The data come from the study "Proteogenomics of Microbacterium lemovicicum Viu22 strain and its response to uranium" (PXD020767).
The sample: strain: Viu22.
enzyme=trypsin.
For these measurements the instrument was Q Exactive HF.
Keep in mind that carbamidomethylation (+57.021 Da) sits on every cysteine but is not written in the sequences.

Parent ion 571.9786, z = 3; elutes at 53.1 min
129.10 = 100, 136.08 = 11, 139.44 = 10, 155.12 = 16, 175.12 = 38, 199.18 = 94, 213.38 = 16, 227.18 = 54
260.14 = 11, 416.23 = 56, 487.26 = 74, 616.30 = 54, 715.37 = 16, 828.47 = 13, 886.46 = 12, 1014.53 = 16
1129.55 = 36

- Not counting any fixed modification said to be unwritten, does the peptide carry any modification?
  None.

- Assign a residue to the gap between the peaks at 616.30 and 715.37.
  A gap of 99.07 fits valine (V), residue mass 99.07.

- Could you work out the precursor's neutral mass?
  From (m/z − 1.00728) × 3 we get 1712.914 Da.

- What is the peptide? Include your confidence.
  IIVMKDGEIVEAGPSR
Assignment confidence: firm

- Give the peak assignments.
    199.18 a2
  487.26 y5
  416.23 y4
  616.30 y6
  227.18 b2
  175.12 y1
  1129.55 y11
  1014.53 y10
  715.37 y7
  260.14 int(MK)

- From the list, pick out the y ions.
  y1, y4, y5, y6, y7, y10 and y11.

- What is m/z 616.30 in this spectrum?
  The m/z 616.30 peak is y6, meaning the last 6 residues (EAGPSR), charge 1+.

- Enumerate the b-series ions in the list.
  b2.

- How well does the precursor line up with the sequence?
  The calculated m/z is 571.9783, so the error is +0.5 ppm.